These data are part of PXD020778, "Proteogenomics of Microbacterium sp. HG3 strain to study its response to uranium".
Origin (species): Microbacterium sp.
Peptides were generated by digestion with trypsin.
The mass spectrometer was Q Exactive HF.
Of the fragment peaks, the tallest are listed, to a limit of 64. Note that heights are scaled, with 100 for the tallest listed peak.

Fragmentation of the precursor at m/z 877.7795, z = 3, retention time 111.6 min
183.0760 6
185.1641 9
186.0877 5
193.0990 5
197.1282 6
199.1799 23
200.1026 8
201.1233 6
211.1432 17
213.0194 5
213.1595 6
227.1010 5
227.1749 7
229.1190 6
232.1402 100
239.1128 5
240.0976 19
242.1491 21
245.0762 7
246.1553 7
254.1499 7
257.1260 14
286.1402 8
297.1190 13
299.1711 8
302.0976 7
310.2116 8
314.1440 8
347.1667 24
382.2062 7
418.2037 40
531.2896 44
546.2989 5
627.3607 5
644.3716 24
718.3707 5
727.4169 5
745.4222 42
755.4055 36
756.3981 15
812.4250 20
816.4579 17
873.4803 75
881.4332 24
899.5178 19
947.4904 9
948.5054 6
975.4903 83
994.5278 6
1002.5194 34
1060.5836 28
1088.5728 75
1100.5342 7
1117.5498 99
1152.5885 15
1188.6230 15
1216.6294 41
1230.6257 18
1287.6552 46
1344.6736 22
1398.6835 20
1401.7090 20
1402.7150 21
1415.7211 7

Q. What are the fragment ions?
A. 232.1402 -> y2 +GR, 347.1667 -> y3 +D, 418.2037 -> y4 +A, 531.2896 -> y5 +L, 644.3716 -> y6 +L, 745.4222 -> y7 +T, 816.4579 -> y8 +A, 873.4803 -> y9 +G, 1002.5194 -> y10 +E, 1117.5498 -> y11 +D, 1230.6257 -> y12 +I, 1287.6552 -> y13 +G, 1415.7211 -> y14 +Q, 242.1491 -> b3 +AAV, 755.4055 -> b7, 812.4250 -> b8 +G, 975.4903 -> b9 +Y, 1088.5728 -> b10 +I, 1216.6294 -> b11 +Q, 1401.7090 -> b13 +QG, 727.4169 -> y7-H2O, 1398.6835 -> y14-NH3, 947.4904 -> a9, 1060.5836 -> a10, 186.0877 -> int QG, 199.1799 -> int LL-CO, 201.1233 -> int VE-CO, 227.1749 -> int LL, 229.1190 -> int VE, 245.0762 -> int DE, 257.1260 -> int QQ, 286.1402 -> int VEG, 299.1711 -> int QGI, 302.0976 -> int DEG, 314.1440 -> int QQG, 1402.7150 -> b13 isotope

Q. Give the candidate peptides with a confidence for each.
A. AAVERVEGYIQQGIDEGATLLADGR
Confidence in the match: fairly confident, 90%
Lower-ranked matches: n/a

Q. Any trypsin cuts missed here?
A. After R5; 1 in total.

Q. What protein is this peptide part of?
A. methylmalonate-semialdehyde dehydrogenase (CoA acylating) (F6W70_01650, A0AAD3ZZ49, Microbacterium maritypicum), residues 329 to 353 (shared; other genes: 1).

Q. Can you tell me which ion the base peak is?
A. The ion y2 gives the peak at m/z 232.1402; it corresponds to the last 2 residues (GR), charge 1+.